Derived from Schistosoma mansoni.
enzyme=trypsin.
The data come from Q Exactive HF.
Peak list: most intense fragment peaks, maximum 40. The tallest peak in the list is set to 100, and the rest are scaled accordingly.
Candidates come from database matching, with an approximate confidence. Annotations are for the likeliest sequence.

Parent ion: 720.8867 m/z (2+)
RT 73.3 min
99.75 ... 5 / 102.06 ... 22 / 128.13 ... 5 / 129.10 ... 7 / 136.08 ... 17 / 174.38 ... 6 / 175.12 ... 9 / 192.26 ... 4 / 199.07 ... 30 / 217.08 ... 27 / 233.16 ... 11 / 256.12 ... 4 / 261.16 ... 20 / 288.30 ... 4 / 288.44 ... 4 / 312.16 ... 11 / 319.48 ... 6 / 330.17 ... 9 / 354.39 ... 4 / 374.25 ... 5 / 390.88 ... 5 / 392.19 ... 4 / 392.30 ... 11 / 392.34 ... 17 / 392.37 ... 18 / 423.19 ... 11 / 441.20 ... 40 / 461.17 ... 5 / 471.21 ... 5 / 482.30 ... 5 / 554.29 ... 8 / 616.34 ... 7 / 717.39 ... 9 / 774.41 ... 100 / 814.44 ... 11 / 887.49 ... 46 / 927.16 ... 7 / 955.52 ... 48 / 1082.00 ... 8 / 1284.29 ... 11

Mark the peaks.
774.41 y7
887.49 y8
441.20 b4
102.06 imm E
423.19 b4-H2O
312.16 b3
330.17 internal LSE
717.39 y6
554.29 b5
129.10 y1-H2O
616.34 y5

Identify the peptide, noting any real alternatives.
(-17.03)-QLSELLGTNNQLK
Chance of being right: 99%
Other candidates: n/a

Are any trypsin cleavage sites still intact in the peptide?
No missed sites.